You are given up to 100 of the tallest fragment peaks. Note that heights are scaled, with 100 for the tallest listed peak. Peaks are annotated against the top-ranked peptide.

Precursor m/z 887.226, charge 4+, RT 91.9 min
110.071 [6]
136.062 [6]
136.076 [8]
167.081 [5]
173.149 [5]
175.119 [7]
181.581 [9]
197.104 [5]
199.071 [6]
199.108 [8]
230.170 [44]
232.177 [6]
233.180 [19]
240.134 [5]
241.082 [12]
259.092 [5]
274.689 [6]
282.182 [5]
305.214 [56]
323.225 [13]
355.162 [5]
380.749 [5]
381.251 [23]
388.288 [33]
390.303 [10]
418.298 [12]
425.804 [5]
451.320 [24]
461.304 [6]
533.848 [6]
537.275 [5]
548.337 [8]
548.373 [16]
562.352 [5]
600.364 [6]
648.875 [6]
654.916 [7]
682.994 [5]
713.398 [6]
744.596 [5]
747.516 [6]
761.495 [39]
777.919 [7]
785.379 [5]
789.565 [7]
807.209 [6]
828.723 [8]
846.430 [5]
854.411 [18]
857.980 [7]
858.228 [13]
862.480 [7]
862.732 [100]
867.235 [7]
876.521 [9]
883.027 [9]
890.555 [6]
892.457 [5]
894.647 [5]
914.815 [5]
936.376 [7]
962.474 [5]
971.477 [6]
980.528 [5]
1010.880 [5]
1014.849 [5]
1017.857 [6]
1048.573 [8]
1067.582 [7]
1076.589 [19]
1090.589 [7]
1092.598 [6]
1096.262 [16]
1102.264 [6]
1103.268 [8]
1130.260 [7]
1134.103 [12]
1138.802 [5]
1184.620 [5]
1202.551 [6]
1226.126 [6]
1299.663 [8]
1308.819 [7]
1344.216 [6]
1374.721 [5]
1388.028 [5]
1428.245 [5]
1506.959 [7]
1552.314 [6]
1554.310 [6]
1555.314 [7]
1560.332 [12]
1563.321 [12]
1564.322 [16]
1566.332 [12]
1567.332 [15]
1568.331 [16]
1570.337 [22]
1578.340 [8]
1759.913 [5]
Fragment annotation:
  451.320 y1
  548.373 y2
  274.689 y2^2
  761.495 y4
  381.251 y4^2
  876.521 y5
  1308.819 y6
  654.916 y6^2
  1506.959 y8
  883.027 y10^2
  1076.589 y13^2
  1134.103 y14^2
  418.298 b1
  425.804 b2^2
  1067.582 y13-18^2
  1226.126 y16-98^2
  1299.663 y17-98^2
  533.848 b4-98^2
  648.875 b6-98^2
  713.398 b7-98^2
  777.919 b8-98^2
  971.477 b11-98^2
  1344.216 b15-98^2
  390.303 a1
  862.732 precursor-98^4
  305.214 intact tag
Call: (tmtpro)-LK(tmtpro)FS(ph)DDEEEEEVVK(tmtpro)DGRPK(tmtpro) (0.99)
Modifications: a TMTpro tag on the N-terminus, a TMTpro tag on K2, phosphorylation on S4, a TMTpro tag on K14 and a TMTpro tag on K19
Calculated monoisotopic mass: 3544.8808 Da
Cleavages seen: 11 of 18
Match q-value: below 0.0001
Protein: Protein PRRC2B (PRRC2B, Q5JSZ5)
Neutral mass: 3544.875 Da

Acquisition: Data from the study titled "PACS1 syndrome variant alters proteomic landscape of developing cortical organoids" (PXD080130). The sample is from Homo sapiens. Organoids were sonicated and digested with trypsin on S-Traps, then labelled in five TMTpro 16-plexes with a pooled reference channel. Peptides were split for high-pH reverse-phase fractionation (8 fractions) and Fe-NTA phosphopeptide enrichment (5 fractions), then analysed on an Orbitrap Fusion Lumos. Sample details: material: cortical organoids. Protein digestion was performed with trypsin. Measured on Orbitrap Fusion Lumos (HCD).